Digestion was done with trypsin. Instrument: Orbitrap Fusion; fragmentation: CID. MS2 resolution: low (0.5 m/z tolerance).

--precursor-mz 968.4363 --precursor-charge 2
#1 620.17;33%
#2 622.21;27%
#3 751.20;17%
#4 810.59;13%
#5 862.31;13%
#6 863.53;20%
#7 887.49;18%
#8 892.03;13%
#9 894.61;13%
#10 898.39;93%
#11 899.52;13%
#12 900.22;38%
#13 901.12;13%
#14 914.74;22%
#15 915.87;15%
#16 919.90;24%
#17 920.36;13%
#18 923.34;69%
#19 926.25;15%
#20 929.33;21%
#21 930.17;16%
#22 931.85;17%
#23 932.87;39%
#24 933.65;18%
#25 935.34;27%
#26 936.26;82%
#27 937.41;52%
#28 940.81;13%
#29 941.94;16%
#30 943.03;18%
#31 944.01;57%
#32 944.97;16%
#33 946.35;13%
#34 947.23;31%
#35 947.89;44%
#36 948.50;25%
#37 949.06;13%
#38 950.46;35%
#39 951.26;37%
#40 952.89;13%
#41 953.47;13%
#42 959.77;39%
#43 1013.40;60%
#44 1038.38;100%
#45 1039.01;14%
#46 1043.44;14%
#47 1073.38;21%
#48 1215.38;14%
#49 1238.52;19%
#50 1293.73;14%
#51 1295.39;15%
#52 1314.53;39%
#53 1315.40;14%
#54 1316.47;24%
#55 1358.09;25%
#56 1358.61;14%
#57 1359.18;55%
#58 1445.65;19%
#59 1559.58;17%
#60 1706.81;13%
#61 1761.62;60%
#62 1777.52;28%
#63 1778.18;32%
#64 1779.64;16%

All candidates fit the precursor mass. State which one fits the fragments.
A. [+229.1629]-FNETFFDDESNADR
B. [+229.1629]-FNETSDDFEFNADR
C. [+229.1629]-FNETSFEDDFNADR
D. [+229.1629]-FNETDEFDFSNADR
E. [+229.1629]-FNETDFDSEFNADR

B fits best. Matched b and y ions stand at 6 for A, 13 for B, 8 for C, 6 for D and 10 for E.

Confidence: 99%
Peak annotations: 620.17 (b3), 622.21 (y5), 751.20 (y6), 898.39 (y7), 899.52 (y7 isotope), 923.34 (b6), 959.77 (precursor-18^2+), 1013.40 (y8), 1038.38 (b7), 1215.38 (y10), 1314.53 (b9), 1315.40 (b9 isotope), 1316.47 (y11), 1445.65 (y12), 1559.58 (y13), 1761.62 (b13)